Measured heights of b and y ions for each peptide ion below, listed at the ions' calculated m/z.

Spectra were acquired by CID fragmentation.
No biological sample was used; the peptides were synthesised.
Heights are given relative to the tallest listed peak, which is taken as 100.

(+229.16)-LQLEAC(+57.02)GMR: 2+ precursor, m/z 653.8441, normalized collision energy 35
306.159:1 <y2>
343.254:39 <b1>
363.181:7 <y3>
418.691:2 <y7++>
471.313:41 <b2>
523.212:13 <y4>
584.397:27 <b3>
594.249:100 <y5>
713.440:84 <b4>
723.291:21 <y6>
784.477:29 <b5>
836.375:30 <y7>
944.507:22 <b6>
964.434:60 <y8>
1001.529:36 <b7>
1132.569:28 <b8>

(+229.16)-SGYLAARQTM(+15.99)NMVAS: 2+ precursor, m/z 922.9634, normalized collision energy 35
317.202:2 <b1>
374.224:3 <b2>
474.777:2 <b7++>
521.239:8 <y5>
527.244:2 <y9++>
537.287:12 <b3>
538.806:2 <b8++>
562.763:2 <y10++>
589.330:3 <b9++>
598.282:2 <y11++>
650.371:14 <b4>
654.824:5 <y12++>
662.848:18 <b10++>
668.274:6 <y6>
719.869:16 <b11++>
721.408:57 <b5>
736.355:5 <y13++>
764.866:10 <y14++>
769.322:6 <y7>
785.389:45 <b12++>
792.445:10 <b6>
834.924:48 <b13++>
870.442:100 <b14++>
897.380:3 <y8>
948.546:9 <b7>
1053.482:4 <y9>
1076.605:5 <b8>
1124.519:4 <y10>
1177.653:6 <b9>
1195.556:6 <y11>
1308.640:7 <y12>
1324.688:1 <b10>
1528.725:2 <y14>

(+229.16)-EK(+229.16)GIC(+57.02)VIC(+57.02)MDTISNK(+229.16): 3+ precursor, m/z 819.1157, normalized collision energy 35
359.213:42 <b1>
376.276:50 <y1>
443.792:17 <b4++>
490.319:75 <y2>
523.807:50 <b5++>
573.341:83 <b6++>
577.351:83 <y3>
599.294:8 <y8++>
629.883:75 <b7++>
690.435:67 <y4>
705.370:25 <y10++>
709.899:58 <b8++>
716.471:17 <b2>
773.492:25 <b3>
775.419:83 <b9++>
791.482:100 <y5>
832.932:75 <b10++>
870.438:8 <y13++>
883.456:42 <b11++>
886.576:17 <b4>
906.509:50 <y6>
939.998:33 <b12++>
983.514:33 <b13++>
1037.550:25 <y7>
1040.536:42 <b14++>
1049.067:17 <y14++>
1145.675:8 <b6>
1197.581:33 <y8>
1258.759:17 <b7>
1310.665:8 <y9>